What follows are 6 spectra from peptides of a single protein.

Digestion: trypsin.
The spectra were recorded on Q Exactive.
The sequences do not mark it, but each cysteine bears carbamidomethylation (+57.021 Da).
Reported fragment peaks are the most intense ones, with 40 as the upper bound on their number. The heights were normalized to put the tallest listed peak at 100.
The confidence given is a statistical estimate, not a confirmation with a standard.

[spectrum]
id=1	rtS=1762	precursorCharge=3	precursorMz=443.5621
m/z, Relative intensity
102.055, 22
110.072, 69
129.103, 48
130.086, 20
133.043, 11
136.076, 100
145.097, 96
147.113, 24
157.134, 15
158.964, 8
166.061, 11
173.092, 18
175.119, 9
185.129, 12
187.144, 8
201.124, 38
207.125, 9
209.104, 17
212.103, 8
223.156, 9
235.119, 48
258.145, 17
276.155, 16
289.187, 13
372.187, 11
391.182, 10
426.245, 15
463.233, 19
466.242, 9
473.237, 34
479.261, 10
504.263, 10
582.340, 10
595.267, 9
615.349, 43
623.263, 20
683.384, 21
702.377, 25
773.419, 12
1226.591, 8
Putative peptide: KENPNELLDEK
Confidence: 99%
What each peak is: imm E 102.055, y1-18 129.103, y1-17 130.086, y1 147.113, b2 258.145, y2 276.155, b3 372.187, y3 391.182, y4 504.263

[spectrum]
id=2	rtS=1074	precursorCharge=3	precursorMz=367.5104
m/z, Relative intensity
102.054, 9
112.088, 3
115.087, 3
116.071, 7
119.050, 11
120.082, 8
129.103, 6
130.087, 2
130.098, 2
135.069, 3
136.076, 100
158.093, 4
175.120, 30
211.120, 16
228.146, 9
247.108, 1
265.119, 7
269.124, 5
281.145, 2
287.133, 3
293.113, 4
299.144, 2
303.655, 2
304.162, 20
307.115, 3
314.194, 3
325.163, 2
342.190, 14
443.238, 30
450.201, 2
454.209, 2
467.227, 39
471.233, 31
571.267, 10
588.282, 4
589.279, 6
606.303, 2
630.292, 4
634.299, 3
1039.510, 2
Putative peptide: ARNEYYER
Confidence: 99%
What each peak is: imm R-17 112.088, imm Y 136.076, y1-17 158.093, y1 175.120, b2-17 211.120, b2 228.146, EY-28 internal 265.119, y2-17 287.133, EY internal 293.113, y2 304.162, a3 314.194, b3-17 325.163, b3 342.190, a4 443.238, y3-17 450.201, b4-17 454.209, y3 467.227, b4 471.233, a5 606.303, y4 630.292, b5 634.299

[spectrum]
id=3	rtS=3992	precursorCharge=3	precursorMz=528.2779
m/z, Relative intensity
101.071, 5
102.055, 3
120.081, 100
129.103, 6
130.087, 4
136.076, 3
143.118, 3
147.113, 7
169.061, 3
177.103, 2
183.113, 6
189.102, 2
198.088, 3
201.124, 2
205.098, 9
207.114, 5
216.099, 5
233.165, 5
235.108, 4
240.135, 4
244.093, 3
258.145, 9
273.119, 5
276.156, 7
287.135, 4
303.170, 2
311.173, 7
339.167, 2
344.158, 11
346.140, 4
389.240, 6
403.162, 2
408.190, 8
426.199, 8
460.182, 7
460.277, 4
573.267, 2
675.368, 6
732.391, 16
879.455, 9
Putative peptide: EGGLSFIFGSQAIEK
Confidence: 99%
What each peak is: imm Q 101.071, a1 102.055, imm F 120.081, y1-18 129.103, y1-17 130.087, y1 147.113, b2-18 169.061, FG-28 internal 177.103, LS-18 internal 183.113, LS internal 201.124, FG internal 205.098, SF-28 internal 207.114, a3 216.099, SF internal 235.108, b3 244.093, y2-18 258.145, GSQ internal 273.119, y2 276.156, SQA internal 287.135, b4-18 339.167, GSQA internal 344.158, y3 389.240, b5-18 426.199, y4 460.277, b6-18 573.267, y6 675.368, y7 732.391, y8 879.455

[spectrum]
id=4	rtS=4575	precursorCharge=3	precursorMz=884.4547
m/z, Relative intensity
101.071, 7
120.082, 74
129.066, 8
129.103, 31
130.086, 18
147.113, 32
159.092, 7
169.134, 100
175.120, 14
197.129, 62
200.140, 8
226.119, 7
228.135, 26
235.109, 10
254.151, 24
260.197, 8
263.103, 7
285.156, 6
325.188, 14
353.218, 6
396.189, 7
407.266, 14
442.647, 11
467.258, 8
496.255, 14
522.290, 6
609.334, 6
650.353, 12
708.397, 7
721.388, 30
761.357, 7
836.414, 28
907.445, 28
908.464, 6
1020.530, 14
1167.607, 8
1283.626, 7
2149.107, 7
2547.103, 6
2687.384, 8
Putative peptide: VPVGAGNIVDKDGFDFLADAGADFIK
Confidence: 99%
What each peak is: GA-28 internal 101.071, imm F 120.082, GA internal 129.066, y1-18 129.103, y1-17 130.086, y1 147.113, a2 169.134, b2 197.129, NI-28 internal 200.140, NI internal 228.135, FD-28 internal 235.109, PVG internal 254.151, y2 260.197, FD internal 263.103, GNI internal 285.156, PVGA internal 325.188, b4 353.218, y3 407.266, y4 522.290, y6 650.353, b8 708.397, y7 721.388, y8 836.414, y9 907.445, b18^2 908.464, y10 1020.530, y11 1167.607

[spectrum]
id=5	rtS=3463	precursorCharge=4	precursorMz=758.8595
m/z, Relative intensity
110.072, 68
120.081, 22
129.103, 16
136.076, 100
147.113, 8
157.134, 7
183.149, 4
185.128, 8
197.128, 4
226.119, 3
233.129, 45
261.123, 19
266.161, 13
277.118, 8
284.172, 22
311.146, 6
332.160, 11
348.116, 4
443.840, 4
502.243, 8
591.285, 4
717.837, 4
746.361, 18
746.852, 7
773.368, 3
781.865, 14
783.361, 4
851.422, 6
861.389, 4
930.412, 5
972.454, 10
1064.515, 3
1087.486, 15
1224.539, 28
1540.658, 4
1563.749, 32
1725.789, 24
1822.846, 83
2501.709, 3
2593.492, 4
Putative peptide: LAFEEGVDSYVPYAGPLHDNVQESMHK
Confidence: 99%
What each peak is: imm H 110.072, imm F 120.081, y1-18 129.103, imm Y 136.076, y1 147.113, a2 157.134, b2 185.128, VP internal 197.128, AGP internal 226.119, PY-28 internal 233.129, PY internal 261.123, y2-18 266.161, FE internal 277.118, y2 284.172, PYA internal 332.160, y4 502.243, y12^2 717.837, b7 746.361, y14-17^2 773.368, y14^2 781.865, b8 861.389, b9-18 930.412, y8 972.454, y9 1087.486, y10 1224.539, y15 1725.789, y16 1822.846

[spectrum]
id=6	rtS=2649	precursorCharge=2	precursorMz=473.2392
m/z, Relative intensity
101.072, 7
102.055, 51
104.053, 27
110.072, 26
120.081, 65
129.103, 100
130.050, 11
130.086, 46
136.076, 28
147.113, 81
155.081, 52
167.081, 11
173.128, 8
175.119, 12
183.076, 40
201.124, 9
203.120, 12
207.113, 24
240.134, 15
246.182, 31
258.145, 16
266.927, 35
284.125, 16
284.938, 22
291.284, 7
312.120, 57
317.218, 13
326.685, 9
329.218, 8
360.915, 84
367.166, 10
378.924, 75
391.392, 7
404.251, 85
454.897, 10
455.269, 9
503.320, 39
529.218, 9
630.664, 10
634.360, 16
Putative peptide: (pyro)-QAEMVSAVK
Confidence: 99%
What each peak is: imm Q 101.072, imm E 102.055, imm M 104.053, y1-18 129.103, y1-17 130.086, y1 147.113, a2 155.081, b2 183.076, VSA-18 internal 240.134, y2 246.182, VSA internal 258.145, a3 284.125, b3 312.120, y3 317.218, y4 404.251, y5 503.320, y6 634.360

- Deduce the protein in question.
  IMP dehydrogenase (FUT82_03890, A0A0B7H1R5, Treponema phagedenis).

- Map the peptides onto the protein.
  EGGLSFIFGSQAIEK (74-88), QAEMVSAVK (89-97), KENPNELLDEK (219-229), VPVGAGNIVDKDGFDFLADAGADFIK (285-310), ARNEYYER (341-348), LAFEEGVDSYVPYAGPLHDNVQESMHK (427-453).

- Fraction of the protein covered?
  Sequence coverage: 96/501 residues, 19%.